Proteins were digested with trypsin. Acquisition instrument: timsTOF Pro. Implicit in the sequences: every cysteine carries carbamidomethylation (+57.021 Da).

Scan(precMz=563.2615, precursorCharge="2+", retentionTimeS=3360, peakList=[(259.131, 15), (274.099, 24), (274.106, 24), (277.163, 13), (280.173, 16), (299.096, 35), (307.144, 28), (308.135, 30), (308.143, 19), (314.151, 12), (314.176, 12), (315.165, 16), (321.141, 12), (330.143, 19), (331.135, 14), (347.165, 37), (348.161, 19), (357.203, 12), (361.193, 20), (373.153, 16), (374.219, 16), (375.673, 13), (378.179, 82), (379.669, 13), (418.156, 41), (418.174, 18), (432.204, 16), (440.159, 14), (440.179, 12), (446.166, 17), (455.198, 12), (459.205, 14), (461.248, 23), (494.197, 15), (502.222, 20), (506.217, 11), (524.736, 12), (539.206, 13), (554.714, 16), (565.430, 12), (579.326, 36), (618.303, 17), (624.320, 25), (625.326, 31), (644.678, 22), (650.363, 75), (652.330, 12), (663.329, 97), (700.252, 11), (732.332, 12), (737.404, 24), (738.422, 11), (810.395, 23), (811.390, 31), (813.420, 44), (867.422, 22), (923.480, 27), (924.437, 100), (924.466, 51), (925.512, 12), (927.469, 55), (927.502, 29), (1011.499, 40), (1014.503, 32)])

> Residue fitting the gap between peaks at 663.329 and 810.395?
The two peaks differ by 147.066; this matches phenylalanine (F), residue mass 147.068.

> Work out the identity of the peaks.
307.144,y2 +CK
378.179,y3 +A
663.329,y5 +VW
810.395,y6 +F
867.422,y7 +G
924.437,y8 +G
299.096,b4-17
446.166,b5-17
418.156,internal WAC

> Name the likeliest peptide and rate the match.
{"SNGGFVWACK": "99%"}

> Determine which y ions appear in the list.
y2, y3, y5, y6, y7 and y8.

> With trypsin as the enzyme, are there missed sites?
No missed cleavages.

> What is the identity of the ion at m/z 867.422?
The ion y7 gives the peak at m/z 867.422; it corresponds to the last 7 residues (GFVWACK), charge 1+.